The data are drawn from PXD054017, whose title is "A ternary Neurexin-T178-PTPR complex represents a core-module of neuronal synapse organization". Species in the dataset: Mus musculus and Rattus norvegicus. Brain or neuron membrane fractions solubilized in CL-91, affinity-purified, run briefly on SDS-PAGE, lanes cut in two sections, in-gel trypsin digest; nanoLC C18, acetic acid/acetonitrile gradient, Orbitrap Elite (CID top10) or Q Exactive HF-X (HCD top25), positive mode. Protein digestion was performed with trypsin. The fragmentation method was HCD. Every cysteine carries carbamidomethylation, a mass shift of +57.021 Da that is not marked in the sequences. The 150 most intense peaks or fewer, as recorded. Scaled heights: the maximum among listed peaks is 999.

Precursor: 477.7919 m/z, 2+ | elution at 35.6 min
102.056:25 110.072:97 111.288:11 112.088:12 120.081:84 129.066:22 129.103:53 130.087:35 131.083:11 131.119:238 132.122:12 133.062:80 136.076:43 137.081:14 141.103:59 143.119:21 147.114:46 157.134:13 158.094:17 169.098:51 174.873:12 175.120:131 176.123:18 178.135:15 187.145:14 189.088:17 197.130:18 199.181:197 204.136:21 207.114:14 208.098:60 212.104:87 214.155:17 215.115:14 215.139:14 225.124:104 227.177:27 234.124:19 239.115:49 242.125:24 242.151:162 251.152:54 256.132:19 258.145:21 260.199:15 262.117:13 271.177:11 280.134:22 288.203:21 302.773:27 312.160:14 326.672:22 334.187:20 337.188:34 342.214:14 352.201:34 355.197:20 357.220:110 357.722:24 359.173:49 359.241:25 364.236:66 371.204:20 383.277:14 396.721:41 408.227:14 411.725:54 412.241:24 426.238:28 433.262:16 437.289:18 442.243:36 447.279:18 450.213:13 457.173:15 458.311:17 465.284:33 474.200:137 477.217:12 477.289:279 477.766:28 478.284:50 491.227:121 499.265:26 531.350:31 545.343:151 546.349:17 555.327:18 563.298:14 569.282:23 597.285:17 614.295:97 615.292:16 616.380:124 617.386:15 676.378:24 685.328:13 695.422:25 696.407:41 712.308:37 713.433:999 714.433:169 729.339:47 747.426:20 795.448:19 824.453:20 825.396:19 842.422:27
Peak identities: y1 = 175.120, y2 = 288.203, y3 = 359.241, y4 = 458.311, y5 = 545.343, y6 = 616.380, y7 = 713.433, y7++ = 357.220, b2 = 242.151, y1-NH3 = 158.094, y2-NH3 = 271.177, y3-NH3 = 342.214, y7-H2O = 695.422, y7-NH3 = 696.407, y8-H2O++ = 412.241, b2-NH3 = 225.124, a2 = 214.155, int(PA-CO) = 141.103, int(PA) = 169.098, int(PAS) = 256.132, int(ASV) = 258.145, int(PASV) = 355.197, int(PASVA) = 426.238, R-NH3 immonium = 112.088, y1 isotope = 176.123, y7++ isotope = 357.722, y5 isotope = 546.349, y6 isotope = 617.386, y7 isotope = 714.433
Peptide candidates:
1) LQPASVALR | 99%
Monoisotopic mass: 953.5658 Da
Share of listed intensity explained: 44%
Order taken from the database: L1-Q2